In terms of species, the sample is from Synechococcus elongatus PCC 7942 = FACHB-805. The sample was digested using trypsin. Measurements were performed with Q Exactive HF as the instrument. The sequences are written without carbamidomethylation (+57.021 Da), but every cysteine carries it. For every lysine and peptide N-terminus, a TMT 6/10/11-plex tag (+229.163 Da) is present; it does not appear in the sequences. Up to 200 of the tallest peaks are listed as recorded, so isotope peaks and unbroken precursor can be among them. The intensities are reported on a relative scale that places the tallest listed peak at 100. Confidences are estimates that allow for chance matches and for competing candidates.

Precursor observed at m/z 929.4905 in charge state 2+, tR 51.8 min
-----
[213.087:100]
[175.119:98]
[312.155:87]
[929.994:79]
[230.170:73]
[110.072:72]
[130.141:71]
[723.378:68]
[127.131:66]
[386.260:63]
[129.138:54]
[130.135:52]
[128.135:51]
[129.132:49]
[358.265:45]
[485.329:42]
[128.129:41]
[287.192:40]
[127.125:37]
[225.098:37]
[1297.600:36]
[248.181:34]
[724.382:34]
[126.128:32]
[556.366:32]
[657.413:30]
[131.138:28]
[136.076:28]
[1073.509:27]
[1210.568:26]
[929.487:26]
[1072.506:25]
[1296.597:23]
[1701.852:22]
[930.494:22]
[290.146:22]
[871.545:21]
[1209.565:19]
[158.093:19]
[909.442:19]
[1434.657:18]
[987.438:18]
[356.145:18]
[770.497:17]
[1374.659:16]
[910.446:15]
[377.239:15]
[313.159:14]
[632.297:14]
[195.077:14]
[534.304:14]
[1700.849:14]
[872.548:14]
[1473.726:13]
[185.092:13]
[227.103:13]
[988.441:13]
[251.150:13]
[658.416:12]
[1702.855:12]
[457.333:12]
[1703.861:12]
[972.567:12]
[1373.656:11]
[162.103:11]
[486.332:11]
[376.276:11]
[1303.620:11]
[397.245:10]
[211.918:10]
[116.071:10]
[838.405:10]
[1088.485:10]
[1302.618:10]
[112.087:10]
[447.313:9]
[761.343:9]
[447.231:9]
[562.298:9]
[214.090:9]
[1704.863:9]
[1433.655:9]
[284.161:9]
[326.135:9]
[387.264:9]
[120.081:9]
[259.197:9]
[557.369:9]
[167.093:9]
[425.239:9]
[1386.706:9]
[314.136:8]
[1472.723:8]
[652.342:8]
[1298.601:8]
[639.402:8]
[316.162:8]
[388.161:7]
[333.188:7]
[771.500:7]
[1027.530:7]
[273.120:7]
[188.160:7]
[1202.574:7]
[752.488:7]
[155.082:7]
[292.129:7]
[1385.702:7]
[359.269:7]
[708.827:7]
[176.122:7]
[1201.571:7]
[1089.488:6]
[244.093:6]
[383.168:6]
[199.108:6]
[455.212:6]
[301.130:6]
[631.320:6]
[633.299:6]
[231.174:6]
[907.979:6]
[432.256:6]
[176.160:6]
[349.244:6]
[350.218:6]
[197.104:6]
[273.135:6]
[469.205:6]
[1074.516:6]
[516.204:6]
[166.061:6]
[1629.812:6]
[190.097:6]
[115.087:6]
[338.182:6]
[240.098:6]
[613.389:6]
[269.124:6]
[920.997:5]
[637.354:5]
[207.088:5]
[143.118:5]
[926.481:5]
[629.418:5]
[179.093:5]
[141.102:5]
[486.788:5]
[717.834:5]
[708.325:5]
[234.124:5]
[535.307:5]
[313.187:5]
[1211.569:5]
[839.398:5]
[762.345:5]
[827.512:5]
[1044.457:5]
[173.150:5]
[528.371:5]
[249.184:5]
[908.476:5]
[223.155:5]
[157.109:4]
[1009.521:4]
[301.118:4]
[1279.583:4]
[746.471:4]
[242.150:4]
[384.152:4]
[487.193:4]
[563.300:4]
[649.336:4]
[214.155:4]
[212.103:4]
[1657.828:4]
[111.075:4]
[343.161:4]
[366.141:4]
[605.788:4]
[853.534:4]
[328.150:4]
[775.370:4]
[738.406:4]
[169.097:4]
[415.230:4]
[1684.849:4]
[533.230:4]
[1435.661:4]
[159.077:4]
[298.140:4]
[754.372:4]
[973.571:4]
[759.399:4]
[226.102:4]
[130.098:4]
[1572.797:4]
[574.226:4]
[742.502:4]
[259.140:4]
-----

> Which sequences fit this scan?
* GVVATLTPEEVNEDR [confident]

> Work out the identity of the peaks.
175.12 = y1 | 290.15 = y2 | 533.23 = y4 | 632.30 = y5 | 761.34 = y6 | 987.44 = y8 | 1088.49 = y9 | 1201.57 = y10 | 1302.62 = y11 | 1373.66 = y12 | 1472.72 = y13 | 287.19 = b1 | 386.26 = b2 | 485.33 = b3 | 556.37 = b4 | 657.41 = b5 | 770.50 = b6 | 871.55 = b7 | 157.11 = y1-18 | 158.09 = y1-17 | 273.12 = y2-17 | 516.20 = y4-17 | 639.40 = b5-18 | 752.49 = b6-18 | 853.53 = b7-18 | 259.20 = a1 | 358.27 = a2 | 457.33 = a3 | 528.37 = a4 | 629.42 = a5 | 742.50 = a6 | 929.49 = p^2 | 328.15 = int(TPE) | 343.16 = int(EVN) | 356.15 = int(PEE) | 455.21 = int(PEEV) | 112.09 = imm R-17 | 230.17 = intact tag | 126.13 = reporter ion | 127.13 = reporter ion | 127.13 = reporter ion | 128.13 = reporter ion | 128.14 = reporter ion | 129.13 = reporter ion | 129.14 = reporter ion | 130.14 = reporter ion | 130.14 = reporter ion | 131.14 = reporter ion | 176.12 = y1+i | 231.17 = intact tag+i | 359.27 = a2+i | 387.26 = b2+i | 486.33 = b3+i | 557.37 = b4+i | 633.30 = y5+i | 658.42 = b5+i | 762.35 = y6+i | 771.50 = b6+i | 872.55 = b7+i | 988.44 = y8+i | 1089.49 = y9+i | 1202.57 = y10+i | 1303.62 = y11+i | 1374.66 = y12+i | 1473.73 = y13+i

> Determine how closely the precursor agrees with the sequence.
The computed m/z is 929.4914; the error is therefore -1.0 ppm.

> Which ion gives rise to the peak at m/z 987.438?
m/z 987.438 is due to y8, that is, the last 8 residues (PEEVNEDR), charge 1+.

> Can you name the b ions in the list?
b1, b2, b3, b4, b5, b6 and b7.